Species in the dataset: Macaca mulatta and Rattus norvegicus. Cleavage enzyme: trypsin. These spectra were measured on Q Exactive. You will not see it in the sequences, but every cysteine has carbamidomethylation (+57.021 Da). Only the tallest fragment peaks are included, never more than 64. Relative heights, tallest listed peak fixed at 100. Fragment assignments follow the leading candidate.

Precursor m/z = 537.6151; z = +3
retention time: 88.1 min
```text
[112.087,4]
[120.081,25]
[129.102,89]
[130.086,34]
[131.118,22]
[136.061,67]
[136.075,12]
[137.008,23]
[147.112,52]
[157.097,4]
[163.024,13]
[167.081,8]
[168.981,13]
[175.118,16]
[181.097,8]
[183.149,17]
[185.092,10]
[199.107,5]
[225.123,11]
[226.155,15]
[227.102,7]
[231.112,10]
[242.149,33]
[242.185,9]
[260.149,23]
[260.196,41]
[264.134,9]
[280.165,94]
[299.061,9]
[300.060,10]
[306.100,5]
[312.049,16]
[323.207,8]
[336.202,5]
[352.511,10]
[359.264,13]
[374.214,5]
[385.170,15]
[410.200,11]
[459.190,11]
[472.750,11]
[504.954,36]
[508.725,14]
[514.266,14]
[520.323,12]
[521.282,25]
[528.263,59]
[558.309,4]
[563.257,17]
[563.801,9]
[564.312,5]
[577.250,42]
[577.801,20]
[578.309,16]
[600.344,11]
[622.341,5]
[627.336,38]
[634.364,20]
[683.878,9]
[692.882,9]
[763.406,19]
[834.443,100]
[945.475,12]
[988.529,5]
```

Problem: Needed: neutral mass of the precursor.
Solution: Take the m/z, subtract 1.00728, multiply what remains by 3, and you get 1609.823 Da.

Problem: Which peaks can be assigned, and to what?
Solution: 112.087 imm R-NH3; 129.102 y1-H2O; 130.086 y1-NH3; 147.112 y1; 242.185 y2-H2O; 260.149 b4-H3PO4 2+; 260.196 y2; 336.202 int(VHV); 359.264 y3; 410.200 b7-H3PO4 2+; 459.190 b7 2+; 504.954 p-H3PO4 3+; 508.725 b8 2+; 528.263 b9-H3PO4 2+; 577.250 b9 2+; 577.801 b10-H3PO4 2+; 627.336 b11-H3PO4 2+; 683.878 b12-H3PO4 2+

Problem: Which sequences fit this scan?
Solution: RRHS[Phospho]GQDVHVVLK - almost certain